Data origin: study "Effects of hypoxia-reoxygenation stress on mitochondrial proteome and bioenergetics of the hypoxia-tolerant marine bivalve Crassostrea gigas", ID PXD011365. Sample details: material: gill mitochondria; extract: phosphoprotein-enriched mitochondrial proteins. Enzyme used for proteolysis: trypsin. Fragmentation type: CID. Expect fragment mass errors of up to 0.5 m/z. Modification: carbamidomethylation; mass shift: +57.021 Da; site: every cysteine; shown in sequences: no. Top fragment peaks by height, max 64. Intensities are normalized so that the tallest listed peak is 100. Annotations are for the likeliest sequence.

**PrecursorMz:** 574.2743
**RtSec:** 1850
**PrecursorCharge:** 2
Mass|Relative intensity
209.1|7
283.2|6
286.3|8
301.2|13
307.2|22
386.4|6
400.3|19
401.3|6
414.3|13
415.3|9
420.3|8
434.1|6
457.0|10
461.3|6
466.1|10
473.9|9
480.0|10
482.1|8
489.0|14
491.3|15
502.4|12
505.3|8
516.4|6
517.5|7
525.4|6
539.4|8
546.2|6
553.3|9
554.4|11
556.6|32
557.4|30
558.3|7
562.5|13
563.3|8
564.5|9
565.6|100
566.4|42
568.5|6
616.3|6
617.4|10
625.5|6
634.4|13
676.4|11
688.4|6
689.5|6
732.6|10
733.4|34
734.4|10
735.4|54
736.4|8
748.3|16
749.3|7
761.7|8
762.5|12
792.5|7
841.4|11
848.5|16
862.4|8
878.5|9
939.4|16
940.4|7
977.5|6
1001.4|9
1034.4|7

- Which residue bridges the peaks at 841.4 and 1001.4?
  Observed difference: 160.0. Matching residue: cysteine (C) with carbamidomethylation. Residue mass: 160.0.

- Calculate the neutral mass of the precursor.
  1146.534 Da [(m/z − 1.00728) × 2].

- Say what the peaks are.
  307.2 is y2 +CK, 420.3 is y3 +I, 491.3 is y4 +A, 676.4 is y6 +GQ, 733.4 is y7 +G, 862.4 is y8 +E, 977.5 is y9 +D, 1034.4 is y10 +G, 286.3 is b3 +LGD, 841.4 is b9, 1001.4 is b10 +C, 565.6 is precursor-H2O^2, 734.4 is y7+i

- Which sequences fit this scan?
  1. LGDEGGQAICK: 0.99

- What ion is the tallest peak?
  m/z 565.6, ion precursor-H2O^2, the whole peptide after loss of water.

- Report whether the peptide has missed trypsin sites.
  No missed sites.

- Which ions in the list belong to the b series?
  b3, b9 and b10.

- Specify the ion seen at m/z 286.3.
  m/z 286.3 represents b3, namely the first 3 residues (LGD), charge 1+.